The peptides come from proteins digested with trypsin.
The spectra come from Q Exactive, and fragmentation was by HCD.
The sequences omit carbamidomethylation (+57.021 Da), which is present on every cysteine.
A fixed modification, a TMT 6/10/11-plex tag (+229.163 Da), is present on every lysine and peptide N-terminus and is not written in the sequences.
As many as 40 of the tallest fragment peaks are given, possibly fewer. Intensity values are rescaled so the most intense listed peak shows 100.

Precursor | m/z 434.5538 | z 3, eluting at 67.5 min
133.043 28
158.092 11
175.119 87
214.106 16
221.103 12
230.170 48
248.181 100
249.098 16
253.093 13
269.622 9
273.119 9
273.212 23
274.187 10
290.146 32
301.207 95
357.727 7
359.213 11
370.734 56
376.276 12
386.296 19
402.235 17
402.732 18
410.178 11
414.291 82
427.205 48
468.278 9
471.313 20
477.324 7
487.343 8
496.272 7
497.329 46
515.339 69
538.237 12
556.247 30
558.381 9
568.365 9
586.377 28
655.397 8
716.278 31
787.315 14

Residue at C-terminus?
R = arginine.

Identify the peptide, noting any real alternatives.
ALTACEHDR (secure, 99%)

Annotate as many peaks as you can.
mz,ion
133.043,immonium C(cam)
158.092,y1-NH3
175.119,y1
214.106,y3^2+
230.170,tag ion
253.093,internal HD
269.622,y4-H2O^2+
273.119,y2-NH3
273.212,a1
290.146,y2
301.207,b1
386.296,a2
410.178,y3-NH3
414.291,b2
427.205,y3
487.343,a3
497.329,b3-H2O
515.339,b3
538.237,y4-H2O
556.247,y4
558.381,a4
568.365,b4-H2O
586.377,b4
716.278,y5
787.315,y6

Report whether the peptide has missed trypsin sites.
None were missed.